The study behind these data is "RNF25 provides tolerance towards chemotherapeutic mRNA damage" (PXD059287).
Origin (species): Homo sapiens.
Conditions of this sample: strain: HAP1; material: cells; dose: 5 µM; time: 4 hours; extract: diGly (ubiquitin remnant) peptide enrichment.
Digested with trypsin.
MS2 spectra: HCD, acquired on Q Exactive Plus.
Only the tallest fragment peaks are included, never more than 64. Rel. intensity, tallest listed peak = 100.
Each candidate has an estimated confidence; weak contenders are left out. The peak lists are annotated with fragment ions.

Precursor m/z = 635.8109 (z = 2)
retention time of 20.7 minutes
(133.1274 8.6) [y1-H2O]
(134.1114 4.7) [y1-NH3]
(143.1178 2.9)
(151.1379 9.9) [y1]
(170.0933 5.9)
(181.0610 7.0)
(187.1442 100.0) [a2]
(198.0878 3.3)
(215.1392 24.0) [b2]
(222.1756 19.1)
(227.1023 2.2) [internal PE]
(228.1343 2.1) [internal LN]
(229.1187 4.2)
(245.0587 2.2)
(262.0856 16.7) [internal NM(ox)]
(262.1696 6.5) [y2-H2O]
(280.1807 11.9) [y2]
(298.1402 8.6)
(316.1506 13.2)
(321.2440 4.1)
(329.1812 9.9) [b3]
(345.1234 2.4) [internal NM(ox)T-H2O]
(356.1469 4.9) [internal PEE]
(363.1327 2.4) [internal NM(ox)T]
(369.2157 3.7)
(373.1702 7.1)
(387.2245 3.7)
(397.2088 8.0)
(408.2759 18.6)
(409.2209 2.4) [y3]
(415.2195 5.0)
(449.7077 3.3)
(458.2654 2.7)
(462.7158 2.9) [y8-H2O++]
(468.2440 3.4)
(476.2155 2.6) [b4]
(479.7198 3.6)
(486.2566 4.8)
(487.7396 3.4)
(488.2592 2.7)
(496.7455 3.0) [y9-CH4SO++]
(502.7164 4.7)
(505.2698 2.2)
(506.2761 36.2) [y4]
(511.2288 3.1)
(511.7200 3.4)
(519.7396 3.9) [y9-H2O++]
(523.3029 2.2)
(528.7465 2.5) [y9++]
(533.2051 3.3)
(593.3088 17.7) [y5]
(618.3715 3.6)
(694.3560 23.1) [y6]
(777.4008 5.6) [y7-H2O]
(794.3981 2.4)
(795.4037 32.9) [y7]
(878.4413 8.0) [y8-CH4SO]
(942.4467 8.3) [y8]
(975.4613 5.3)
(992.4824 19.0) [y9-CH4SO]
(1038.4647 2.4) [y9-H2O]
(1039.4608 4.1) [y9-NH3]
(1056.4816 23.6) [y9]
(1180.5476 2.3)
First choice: TLNM(ox)TTSPEEK(+4) (prob. 0.99)
PTMs: oxidation on M4 and a SILAC label on K11; Chemical formula: C51H83[2H]4N13O22S; Precursor error: +0.9 ppm; Bond coverage: 9 of 10; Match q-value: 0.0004; Neutral mass: 1269.607 Da